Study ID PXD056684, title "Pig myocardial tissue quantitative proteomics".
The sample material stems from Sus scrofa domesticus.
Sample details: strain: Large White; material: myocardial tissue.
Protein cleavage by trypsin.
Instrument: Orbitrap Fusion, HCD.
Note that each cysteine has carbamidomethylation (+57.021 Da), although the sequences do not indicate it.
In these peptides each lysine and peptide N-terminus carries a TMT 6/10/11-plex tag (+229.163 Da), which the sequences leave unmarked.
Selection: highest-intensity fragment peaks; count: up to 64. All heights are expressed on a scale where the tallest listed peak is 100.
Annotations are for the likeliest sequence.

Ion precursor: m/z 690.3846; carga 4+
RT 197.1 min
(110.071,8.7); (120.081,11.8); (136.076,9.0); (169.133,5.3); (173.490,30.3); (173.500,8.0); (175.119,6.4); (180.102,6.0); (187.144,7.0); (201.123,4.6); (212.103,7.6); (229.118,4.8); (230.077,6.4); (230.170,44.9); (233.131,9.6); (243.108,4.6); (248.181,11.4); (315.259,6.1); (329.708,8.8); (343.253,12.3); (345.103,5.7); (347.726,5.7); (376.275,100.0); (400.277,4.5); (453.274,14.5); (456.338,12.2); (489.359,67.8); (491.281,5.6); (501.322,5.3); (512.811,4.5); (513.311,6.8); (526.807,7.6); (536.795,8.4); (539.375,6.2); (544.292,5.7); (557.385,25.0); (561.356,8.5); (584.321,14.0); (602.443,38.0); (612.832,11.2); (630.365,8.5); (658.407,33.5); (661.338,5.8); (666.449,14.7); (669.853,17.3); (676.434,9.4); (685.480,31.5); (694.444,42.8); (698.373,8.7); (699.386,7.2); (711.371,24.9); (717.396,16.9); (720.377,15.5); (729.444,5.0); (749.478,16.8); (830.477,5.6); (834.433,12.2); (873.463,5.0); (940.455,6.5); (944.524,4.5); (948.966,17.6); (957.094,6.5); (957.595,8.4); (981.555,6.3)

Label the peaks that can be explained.
y1 +K (376.275), y3 +GQ (561.356), y4 +P (658.407), y4++ (329.708), y5 +A (729.444), b2 +AV (400.277), b3 +T (501.322), b4 +E (630.365), b5 +S (717.396), b6 +I (830.477), b7 +N (944.524), b5-H2O (699.386), cleaved tag (230.170)

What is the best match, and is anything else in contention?
AVTESINQLITLCTQQAPGQK
How sure: confident, 99%
Other candidates: none close

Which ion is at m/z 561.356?
The ion at m/z 561.356 is y3, corresponding to the last 3 residues (GQK), charge 1+.

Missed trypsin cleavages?
Missed sites: 0.